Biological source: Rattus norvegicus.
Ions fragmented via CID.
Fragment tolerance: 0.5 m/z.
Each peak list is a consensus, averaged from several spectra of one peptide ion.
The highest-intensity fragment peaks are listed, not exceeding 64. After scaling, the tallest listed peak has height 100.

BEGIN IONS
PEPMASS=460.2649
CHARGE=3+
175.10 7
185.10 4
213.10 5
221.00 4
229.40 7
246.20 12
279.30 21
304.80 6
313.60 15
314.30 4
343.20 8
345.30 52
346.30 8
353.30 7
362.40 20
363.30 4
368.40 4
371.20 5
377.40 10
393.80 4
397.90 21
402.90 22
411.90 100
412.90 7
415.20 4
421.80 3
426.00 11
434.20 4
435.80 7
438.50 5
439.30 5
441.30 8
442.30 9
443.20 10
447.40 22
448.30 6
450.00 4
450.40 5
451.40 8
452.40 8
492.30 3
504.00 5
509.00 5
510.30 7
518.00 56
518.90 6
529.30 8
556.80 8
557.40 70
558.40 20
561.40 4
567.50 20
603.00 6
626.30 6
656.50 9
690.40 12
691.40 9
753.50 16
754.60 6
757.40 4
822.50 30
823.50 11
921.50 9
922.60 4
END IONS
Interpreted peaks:
* 175.10 = y1 +R
* 246.20 = y2 +A
* 345.30 = y3 +V
* 557.40 = y5 +VI
* 279.30 = y5 2+
* 656.50 = y6 +V
* 753.50 = y7 +P
* 377.40 = y7 2+
* 426.00 = y8 2+ +P
* 343.20 = b3 +GRE
* 529.30 = b5 +EG
* 626.30 = b6 +P
* 313.60 = b6 2+
* 362.40 = b7 2+ +P
* 822.50 = b8 +V
* 411.90 = b8 2+
* 921.50 = b9 +V
* 518.00 = b10 2+ +I
* 567.50 = b11 2+ +V
* 603.00 = b12 2+ +A
* 402.90 = b8-H2O 2+
* 441.30 = y4-NH3 or y12 3+
* 558.40 = y5 isotope
* 754.60 = y7 isotope
* 823.50 = b8 isotope
* 922.60 = b9 isotope
Sequence: GREEGPPVVIVAR (almost certain)
Modifications: none
Intensity explained: 69%
Backbone bonds with an ion: 9 of 12